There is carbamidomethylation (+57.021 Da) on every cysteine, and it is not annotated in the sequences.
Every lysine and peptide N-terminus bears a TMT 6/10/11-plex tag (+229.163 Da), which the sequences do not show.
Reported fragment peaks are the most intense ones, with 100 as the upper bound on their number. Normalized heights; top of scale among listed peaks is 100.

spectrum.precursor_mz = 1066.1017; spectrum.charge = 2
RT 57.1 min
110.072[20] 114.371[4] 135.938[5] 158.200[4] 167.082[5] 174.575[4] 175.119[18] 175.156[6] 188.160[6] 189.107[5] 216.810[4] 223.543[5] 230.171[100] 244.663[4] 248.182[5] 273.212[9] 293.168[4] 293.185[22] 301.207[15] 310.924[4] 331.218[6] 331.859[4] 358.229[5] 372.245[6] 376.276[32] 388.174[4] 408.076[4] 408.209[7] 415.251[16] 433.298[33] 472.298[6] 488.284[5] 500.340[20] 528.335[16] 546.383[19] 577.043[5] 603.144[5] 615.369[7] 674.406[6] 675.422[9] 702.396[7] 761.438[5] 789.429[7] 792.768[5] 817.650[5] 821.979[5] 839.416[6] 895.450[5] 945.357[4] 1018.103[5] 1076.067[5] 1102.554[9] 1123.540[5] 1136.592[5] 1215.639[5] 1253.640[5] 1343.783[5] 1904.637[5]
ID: AGGLSSSPSEILQELGK
Confidence: very strong
Modified residues: only the fixed ones
Precursor error: -2.3 ppm
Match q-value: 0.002
From protein: Glutaminase kidney isoform, mitochondrial (Gls, D3Z7P3)
Species: Mus musculus
Fragment ions: cleaved tag (230.17); y2 (433.30); y1 (376.28); a4 (500.34); y3 (546.38); b4 (528.34); b3 (415.25); b1 (301.21); y4 (675.42); a1 (273.21); b10 (1102.55); b6 (702.40); b7 (789.43); b5 (615.37); a6 (674.41); b11 (1215.64); b2 (358.23); a7 (761.44)

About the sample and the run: The specimen is from Mus musculus. Sample details: strain: C57BL/6 background; material: tibialis anterior muscle; health: mixed: healthy and Duchenne muscular dystrophy models; time: 16 weeks of age; multiplexed genotypes: wild type, mdx, mdx52 (3 mice each); fraction: IEF fraction 54. The peptides come from proteins digested with trypsin. Fragmentation by HCD; spectra measured on Q Exactive.